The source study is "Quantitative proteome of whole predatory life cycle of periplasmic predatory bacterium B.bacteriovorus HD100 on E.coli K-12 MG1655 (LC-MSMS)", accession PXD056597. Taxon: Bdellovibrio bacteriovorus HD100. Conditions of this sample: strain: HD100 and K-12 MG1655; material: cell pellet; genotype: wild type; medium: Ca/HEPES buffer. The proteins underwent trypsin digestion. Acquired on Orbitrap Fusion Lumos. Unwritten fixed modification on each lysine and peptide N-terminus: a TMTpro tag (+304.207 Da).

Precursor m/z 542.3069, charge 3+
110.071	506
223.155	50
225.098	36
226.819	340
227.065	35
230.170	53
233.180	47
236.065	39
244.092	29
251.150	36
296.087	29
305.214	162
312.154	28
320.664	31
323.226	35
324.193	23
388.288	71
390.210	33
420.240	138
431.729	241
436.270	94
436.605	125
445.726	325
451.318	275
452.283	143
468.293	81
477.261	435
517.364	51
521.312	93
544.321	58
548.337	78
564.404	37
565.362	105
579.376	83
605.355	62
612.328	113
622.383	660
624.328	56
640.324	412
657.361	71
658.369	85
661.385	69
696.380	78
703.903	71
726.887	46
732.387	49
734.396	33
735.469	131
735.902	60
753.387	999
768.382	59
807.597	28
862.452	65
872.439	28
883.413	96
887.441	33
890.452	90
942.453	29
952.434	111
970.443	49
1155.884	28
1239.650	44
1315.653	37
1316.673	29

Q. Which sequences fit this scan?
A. FWDHIGNK
Confidence in the match: high, 99%

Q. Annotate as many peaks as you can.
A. 753.387 -> b3; 622.383 -> y3; 110.071 -> imm. H; 445.726 -> b4^2; 451.318 -> y1; 305.214 -> cleaved tag; 452.283 -> b1; 735.469 -> y4; 565.362 -> y2; 890.452 -> b4; 548.337 -> y2-NH3; 862.452 -> a4; 605.355 -> y3-NH3; 223.155 -> int. HI-CO; 251.150 -> int. HI; 872.439 -> b4-H2O

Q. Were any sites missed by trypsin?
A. It has none.

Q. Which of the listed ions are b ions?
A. b1, b3 and b4.

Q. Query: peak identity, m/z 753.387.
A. Ion b3 is the peak at m/z 753.387: the first 3 residues (FWD), charge 1+.

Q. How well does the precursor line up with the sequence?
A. The m/z calculates to 542.3079, so the error is -1.8 ppm.